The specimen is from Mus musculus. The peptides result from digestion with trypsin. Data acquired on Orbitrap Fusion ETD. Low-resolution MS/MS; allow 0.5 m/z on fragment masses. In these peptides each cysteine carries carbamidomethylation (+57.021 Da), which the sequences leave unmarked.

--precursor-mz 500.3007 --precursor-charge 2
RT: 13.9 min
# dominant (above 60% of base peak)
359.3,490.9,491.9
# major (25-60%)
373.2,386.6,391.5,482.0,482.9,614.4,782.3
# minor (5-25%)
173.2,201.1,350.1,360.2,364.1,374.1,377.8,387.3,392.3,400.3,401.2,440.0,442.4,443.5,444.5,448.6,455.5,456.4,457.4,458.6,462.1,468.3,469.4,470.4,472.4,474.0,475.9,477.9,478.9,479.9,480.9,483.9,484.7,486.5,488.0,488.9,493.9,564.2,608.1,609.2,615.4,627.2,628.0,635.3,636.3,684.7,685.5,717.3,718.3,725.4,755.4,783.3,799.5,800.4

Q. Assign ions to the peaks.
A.
a2+	173.2
b2+	201.1
y7++	400.3
p-H2O++	490.9
y5+	614.4
y5+ iso1	615.4
y7+	799.5
y7+ iso1	800.4

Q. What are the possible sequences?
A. SLGQPIKTR (confidence 90%)

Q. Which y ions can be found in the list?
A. y5 and y7.

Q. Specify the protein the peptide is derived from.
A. Heat shock 70 kDa protein 4 (Hspa4, Q61316), residues 681 to 689.